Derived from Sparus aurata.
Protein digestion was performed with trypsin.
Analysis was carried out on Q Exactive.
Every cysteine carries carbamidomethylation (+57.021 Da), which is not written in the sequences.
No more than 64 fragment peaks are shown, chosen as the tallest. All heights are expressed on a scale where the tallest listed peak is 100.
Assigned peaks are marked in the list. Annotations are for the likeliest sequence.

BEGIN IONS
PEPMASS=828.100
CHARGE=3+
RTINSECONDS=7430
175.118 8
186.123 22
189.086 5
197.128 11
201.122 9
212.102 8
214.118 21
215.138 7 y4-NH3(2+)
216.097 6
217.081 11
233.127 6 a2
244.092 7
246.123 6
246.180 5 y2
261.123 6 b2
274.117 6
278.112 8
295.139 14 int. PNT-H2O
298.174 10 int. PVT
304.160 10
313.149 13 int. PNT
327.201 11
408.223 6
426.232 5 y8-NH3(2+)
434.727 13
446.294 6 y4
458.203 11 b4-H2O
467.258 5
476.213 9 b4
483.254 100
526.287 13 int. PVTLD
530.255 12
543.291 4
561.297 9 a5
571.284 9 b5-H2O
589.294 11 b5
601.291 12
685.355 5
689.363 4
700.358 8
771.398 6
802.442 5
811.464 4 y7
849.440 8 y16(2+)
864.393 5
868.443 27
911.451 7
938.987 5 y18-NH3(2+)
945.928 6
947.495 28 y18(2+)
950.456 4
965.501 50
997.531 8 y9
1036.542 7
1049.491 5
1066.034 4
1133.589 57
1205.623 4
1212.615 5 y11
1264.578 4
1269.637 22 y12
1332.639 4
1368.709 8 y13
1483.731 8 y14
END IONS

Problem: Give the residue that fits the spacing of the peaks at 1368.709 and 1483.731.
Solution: The residue mass of aspartate (D) is 115.027, which matches the gap of 115.022.

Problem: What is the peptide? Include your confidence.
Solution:
  YPNTIPVTLDVGSQEGHLDSLVK (very high, 99%)

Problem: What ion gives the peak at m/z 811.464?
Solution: The signal at m/z 811.464 is annotated y7: the last 7 residues (HLDSLVK), charge 1+.

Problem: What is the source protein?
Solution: Alpha-aminoadipic semialdehyde synthase, mitochondrial (AASS, A0A671V437), residues 592 to 614.

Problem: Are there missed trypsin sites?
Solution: It has none.